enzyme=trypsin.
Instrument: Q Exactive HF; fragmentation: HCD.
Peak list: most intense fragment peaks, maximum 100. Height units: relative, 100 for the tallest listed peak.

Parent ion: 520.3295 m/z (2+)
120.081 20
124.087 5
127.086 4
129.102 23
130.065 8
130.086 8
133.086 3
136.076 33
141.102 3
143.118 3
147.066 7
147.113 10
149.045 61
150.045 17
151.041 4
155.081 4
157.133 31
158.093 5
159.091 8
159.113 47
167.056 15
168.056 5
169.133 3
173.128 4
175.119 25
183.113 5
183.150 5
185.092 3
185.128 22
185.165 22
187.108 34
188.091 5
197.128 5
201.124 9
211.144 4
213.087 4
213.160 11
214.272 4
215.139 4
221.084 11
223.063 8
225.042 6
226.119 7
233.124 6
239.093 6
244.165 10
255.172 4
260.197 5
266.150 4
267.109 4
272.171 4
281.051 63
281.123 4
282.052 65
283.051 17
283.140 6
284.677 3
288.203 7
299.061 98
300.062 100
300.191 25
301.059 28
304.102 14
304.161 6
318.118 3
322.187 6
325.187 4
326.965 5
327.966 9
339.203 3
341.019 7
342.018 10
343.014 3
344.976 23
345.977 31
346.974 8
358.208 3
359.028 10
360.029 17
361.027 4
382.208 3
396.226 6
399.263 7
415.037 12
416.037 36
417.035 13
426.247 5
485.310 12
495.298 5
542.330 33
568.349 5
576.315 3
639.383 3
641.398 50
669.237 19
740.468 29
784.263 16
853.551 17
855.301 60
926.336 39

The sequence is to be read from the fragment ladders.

The precursor ion (m/z 520.3295, charge 2+) has a neutral mass of 1038.644 Da.

y series, reading in from the C-terminus, initial value water plus a proton (19.018):
y1 147.113: +128.095 = K
y2 260.197: +113.084 = L/I
y4 485.310: +225.113 = a mass that would fit P + Q
y5 542.330: +57.020 = G
y6 641.398: +99.068 = V
y7 740.468: +99.070 = V
y8 853.551: +113.083 = L/I
From the end of the y ladder to the whole peptide (MH+): 186.10 = a mass that would fit S + V

We read the b series from the N-terminus, starting from a proton (1.007):
b2 187.108: +186.101 = a mass that would fit S + V
b3 300.191: +113.083 = L/I
b4 399.263: +99.072 = V

Result: [186.101 Da]LVVG[225.113 Da]LK, incomplete where a mass is shown. L is written for L/I.

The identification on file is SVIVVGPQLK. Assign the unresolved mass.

- SV: calculated 186.100, observed 186.101
- PQ: calculated 225.111, observed 225.113
The whole peptide comes to 1038.644 Da, against 1038.644 measured.

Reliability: 0.99
Identified fragments: 641.398 -> y6 | 159.113 -> a2 | 187.108 -> b2 | 542.330 -> y5 | 740.468 -> y7 | 300.191 -> b3 | 129.102 -> y1-H2O | 853.551 -> y8 | 485.310 -> y4 | 147.113 -> y1 | 130.086 -> y1-NH3 | 399.263 -> b4 | 260.197 -> y2